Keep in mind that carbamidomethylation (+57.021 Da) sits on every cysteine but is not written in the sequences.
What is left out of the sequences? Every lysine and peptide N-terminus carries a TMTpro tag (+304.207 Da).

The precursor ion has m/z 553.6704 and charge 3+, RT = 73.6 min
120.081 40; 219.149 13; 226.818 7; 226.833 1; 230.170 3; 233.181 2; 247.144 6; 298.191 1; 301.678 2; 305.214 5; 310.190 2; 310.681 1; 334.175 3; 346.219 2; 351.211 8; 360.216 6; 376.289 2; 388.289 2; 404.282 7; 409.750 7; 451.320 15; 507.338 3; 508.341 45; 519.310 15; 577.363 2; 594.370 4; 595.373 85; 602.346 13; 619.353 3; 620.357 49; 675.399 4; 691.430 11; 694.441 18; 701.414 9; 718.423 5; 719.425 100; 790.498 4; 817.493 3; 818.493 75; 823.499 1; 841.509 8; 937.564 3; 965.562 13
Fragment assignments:
451.32	y1
508.34	y2
595.37	y3
298.19	y3^2
694.44	y4
841.51	y5
404.28	b1
519.31	b2
620.36	b3
719.43	b4
818.49	b5
965.56	b6
577.36	y3-18
823.50	y5-18
619.35	y9-18^2
602.35	b3-18
701.41	b4-18
376.29	a1
691.43	a4
790.50	a5
937.56	a6
219.15	internal VF-28
247.14	internal VF
334.18	internal FVS
120.08	imm(F)
305.21	intact tag
Top candidate: VDTVVFVSGK (very high)
Mods: only the fixed ones | Calculated mass: 1657.9900 Da | Explained intensity: 90% | Cleavages seen: 9 of 9 | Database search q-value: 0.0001 | Protein match: oxoglutarate dehydrogenase (succinyl-transferring) (sucA, Q6MJP2) | Residues: 780-789 | Taxon: Bdellovibrio bacteriovorus | Residues the ladder does not order: none

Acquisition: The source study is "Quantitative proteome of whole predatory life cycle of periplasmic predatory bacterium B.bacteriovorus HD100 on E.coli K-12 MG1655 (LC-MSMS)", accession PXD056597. Sample from Bdellovibrio bacteriovorus HD100. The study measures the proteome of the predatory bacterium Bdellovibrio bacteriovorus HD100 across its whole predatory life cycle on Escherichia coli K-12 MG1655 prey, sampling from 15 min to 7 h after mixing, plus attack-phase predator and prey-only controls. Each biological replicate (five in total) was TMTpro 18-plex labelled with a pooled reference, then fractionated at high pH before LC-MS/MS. Sample conditions: strain: HD100 and K-12 MG1655; material: cell pellet; genotype: wild type; medium: Ca/HEPES buffer. Digestion enzyme: trypsin. What were the spectra measured on? Orbitrap Fusion Lumos.